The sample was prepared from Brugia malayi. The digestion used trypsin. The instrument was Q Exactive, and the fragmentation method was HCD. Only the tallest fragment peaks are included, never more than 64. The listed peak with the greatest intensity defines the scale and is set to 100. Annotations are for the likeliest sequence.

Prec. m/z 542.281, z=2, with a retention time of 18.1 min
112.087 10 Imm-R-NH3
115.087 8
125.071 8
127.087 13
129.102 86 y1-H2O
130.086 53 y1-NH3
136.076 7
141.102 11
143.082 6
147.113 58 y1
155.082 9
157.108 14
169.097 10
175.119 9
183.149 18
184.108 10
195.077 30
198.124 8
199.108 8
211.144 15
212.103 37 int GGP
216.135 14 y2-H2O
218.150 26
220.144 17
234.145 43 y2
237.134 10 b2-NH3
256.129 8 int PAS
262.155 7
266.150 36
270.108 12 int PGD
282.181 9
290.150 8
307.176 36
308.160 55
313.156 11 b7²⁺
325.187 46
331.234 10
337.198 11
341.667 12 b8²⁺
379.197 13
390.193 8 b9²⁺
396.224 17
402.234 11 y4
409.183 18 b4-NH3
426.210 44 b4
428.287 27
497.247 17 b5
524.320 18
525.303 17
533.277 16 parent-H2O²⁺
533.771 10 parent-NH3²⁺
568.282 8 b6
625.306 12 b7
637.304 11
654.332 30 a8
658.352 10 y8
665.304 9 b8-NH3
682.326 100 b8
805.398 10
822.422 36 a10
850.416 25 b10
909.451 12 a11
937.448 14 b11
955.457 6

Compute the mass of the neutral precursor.
A neutral mass of 1082.547 Da follows from (m/z − 1.00728) × 2.

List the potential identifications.
RPGDAAGGPASK
ID confidence: confident, 99%
Other contenders: none close

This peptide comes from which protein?
BMA-HRP-2, isoform a (Bma-hrp-2, A0A0I9NB42), residues 681 to 692.

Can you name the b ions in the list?
b4, b5, b6, b7, b8, b9, b10 and b11.

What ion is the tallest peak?
m/z 682.326 = b8; the first 8 residues (RPGDAAGG), charge 1+.